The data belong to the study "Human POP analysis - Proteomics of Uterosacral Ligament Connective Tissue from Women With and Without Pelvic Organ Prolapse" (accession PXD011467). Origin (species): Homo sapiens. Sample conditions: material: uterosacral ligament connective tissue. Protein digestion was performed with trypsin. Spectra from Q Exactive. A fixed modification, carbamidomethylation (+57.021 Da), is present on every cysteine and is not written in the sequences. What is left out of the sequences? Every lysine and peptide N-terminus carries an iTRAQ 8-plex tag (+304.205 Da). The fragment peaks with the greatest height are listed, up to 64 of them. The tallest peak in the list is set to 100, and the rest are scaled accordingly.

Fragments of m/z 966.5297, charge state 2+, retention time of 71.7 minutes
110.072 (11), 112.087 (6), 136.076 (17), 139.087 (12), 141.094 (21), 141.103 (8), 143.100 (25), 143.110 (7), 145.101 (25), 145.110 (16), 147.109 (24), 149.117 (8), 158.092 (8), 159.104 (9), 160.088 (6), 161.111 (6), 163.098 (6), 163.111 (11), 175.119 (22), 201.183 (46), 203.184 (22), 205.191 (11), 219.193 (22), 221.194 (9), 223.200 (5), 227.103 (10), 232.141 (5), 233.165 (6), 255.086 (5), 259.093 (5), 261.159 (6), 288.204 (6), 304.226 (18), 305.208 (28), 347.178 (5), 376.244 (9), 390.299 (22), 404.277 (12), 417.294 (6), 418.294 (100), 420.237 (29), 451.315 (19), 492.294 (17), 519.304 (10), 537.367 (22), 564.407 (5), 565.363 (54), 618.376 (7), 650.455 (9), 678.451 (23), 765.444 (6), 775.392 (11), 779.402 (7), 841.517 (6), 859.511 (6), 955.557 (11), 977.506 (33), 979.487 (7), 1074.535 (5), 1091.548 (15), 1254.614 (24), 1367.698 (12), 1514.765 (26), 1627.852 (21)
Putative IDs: {"LFIYNPTTGEFLGR": "99%"}
Elemental formula: C84[13C]7H138N21[15N]O24; Calculated monoisotopic mass: 1931.0460 Da; Error: -0.6 ppm; Bonds covered: 9 of 13; Organism: Homo sapiens; Neutral mass: 1931.045 Da; Order not shown by the fragments: P6-T7, T8-E10, F11-L12
Assignments: imm R-17 (112.087) | imm Y (136.076) | y1-17 (158.092) | y1 (175.119) | y2 (232.141) | FI-28 internal (233.165) | FI internal (261.159) | a1 (390.299) | b1 (418.294) | y4 (492.294) | a2 (537.367) | b2 (565.363) | a3 (650.455) | b3 (678.451) | y7 (779.402) | b4 (841.517) | b5 (955.557) | y9 (977.506) | y10 (1091.548) | y11 (1254.614) | y12 (1367.698) | y13 (1514.765)